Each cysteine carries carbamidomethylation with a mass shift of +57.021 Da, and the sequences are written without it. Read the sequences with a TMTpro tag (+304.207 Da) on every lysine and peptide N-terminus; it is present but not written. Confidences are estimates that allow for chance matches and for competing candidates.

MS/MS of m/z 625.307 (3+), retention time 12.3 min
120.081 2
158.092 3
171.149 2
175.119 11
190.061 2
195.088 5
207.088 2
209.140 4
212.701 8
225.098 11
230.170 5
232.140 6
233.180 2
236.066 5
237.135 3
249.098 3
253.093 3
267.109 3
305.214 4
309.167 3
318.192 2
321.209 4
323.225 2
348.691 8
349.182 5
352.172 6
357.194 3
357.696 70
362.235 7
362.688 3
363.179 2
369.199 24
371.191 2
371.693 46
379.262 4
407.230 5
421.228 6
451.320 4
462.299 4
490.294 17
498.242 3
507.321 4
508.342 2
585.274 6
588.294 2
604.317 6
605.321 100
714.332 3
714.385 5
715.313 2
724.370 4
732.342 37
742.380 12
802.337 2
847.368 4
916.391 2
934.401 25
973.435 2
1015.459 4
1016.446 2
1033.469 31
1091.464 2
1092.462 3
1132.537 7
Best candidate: GQDHVVSDFSEHGR
Confidence: very strong
Monoisotopic mass: 1872.9039 Da
Explained intensity: 72%
Backbone bonds with an ion: 13 of 13
Source protein: Delta-1-pyrroline-5-carboxylate synthase (Aldh18a1, A0A8I6AAN3)
Neutral mass: 1872.899 Da
Residues the ladder does not order: none
Assignments:
120.081: Imm-F
158.092: y1-NH3
175.119: y1
195.088: int(HG)
209.140: int(HV-CO)
225.098: int(DH-CO)
232.140: y2
237.135: int(HV)
249.098: int(EH-H2O)
253.093: int(DH)
267.109: int(EH)
305.214: cleaved tag
352.172: y3-NH3
362.235: b1
362.688: b4-H2O 2+
363.179: b4-NH3 2+
369.199: y3
371.693: b4 2+
421.228: b5 2+
462.299: a2
490.294: b2
498.242: y4
585.274: y5
588.294: b3-NH3
605.321: b3
714.332: y6-H2O
714.385: a4
715.313: y6-NH3
724.370: b4-H2O
732.342: y6
742.380: b4
847.368: y7
916.391: y8-H2O
934.401: y8
1015.459: y9-H2O
1016.446: y9-NH3
1033.469: y9
1132.537: y10

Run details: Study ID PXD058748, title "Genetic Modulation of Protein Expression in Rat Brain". Source organism: Rattus norvegicus. Conditions of this sample: material: whole brain. Digested with trypsin. Acquisition details: instrument Orbitrap Fusion, fragmentation HCD.